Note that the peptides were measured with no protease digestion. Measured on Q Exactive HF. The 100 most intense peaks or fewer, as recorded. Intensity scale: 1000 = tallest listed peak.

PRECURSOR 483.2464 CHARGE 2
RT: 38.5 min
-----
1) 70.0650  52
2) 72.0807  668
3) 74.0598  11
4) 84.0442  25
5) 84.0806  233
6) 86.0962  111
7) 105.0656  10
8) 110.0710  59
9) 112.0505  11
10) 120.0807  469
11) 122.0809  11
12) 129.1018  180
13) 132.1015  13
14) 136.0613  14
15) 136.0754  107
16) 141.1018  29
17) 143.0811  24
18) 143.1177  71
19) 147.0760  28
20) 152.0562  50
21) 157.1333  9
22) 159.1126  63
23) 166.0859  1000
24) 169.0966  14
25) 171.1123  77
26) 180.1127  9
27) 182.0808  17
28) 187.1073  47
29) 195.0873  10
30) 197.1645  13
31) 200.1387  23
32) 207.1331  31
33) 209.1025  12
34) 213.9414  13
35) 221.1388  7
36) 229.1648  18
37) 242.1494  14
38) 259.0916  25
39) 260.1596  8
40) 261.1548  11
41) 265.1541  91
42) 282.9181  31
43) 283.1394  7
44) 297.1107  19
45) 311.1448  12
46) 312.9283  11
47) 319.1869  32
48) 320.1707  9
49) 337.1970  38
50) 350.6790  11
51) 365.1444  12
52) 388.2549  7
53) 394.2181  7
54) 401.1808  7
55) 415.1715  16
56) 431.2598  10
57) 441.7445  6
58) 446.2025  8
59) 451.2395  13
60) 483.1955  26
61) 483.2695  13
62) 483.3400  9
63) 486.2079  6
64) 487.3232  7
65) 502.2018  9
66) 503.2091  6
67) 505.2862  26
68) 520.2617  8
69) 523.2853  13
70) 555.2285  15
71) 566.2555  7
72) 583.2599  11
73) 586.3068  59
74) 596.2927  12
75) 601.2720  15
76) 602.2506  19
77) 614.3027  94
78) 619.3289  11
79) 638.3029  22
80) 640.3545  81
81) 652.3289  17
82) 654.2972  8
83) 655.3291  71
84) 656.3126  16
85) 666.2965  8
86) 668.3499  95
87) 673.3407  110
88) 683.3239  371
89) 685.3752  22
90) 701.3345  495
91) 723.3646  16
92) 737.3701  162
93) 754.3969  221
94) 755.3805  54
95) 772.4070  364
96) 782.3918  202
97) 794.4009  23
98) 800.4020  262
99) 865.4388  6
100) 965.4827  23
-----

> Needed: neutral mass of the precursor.
964.478 Da, which is the difference m/z − 1.00728 multiplied by 2.

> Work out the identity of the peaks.
y1 +F	166.09
y2 +V	265.15
b2 +KA	200.14
b3 +H	337.20
b4 +G	394.22
b5 +G	451.24
b6 +Y	614.30
b7 +S	701.33
b8 +V	800.40
b3-H2O	319.19
b3-NH3	320.17
b6-H2O	596.29
b7-H2O	683.32
b8-H2O	782.39
a6	586.31
a7	673.34
a8	772.41
parent	965.48
int. SV-CO	159.11
int. SV-H2O	169.10
int. SV	187.11
int. HG	195.09
int. AH	209.10
int. GGYS	365.14
int. HGGY	415.17
Imm-V	72.08
Imm-K-NH3	84.08
Imm-H	110.07
Imm-F	120.08
Imm-Y	136.08

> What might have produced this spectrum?
* KAHGGYSVF (99%)

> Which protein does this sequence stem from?
ATP synthase F(1) complex subunit beta, mitochondrial (ATP5F1B, P06576, Homo sapiens), residues 225 to 233.